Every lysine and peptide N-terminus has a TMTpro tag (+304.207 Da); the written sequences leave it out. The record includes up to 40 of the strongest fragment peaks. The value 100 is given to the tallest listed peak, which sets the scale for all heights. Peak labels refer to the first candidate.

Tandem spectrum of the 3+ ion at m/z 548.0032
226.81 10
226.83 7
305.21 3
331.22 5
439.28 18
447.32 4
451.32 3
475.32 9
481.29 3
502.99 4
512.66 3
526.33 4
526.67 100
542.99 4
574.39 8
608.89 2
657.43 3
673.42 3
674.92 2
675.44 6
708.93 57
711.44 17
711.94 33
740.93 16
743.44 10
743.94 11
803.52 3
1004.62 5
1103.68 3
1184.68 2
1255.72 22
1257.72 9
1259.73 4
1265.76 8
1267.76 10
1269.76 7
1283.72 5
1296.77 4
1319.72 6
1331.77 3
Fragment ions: {"b2": 475.32, "b3": 574.39, "b4": 675.44, "y4-NH3": 803.52, "y6-CH4SO": 1004.62, "y7-CH4SO": 1103.68, "b4-H2O": 657.43, "a2": 447.32, "prec-CH4SO 3+": 526.67, "intact tag": 305.21}
Best match: GLVTM[Oxidation]VNKR
Reliability: high
Also possible: -
Modified residues: oxidation on M5 | Chemical formula: C59[13C]14H130N16[15N]4O19S | Theoretical neutral mass: 1640.9893 Da | Precursor error: -0.9 ppm | Backbone bonds with an ion: 3 of 8 | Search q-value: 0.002 | Source protein: Small ribosomal subunit protein uS15 (rpsO, Q6MMS3) | Protein positions: 55-63 | Protein's organism: Bdellovibrio bacteriovorus | Observed mass: 1640.988 Da | Residues whose order the peaks leave open: G1-L2, M5-R9

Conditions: The biological source of the sample is Bdellovibrio bacteriovorus HD100. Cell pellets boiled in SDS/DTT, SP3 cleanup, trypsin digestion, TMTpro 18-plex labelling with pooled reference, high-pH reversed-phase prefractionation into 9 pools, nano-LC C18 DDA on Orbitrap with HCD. Conditions of this sample: strain: HD100 and K-12 MG1655; material: cell pellet; genotype: wild type; medium: Ca/HEPES buffer. The digesting enzyme was trypsin. Instrument for these spectra: Orbitrap Fusion Lumos.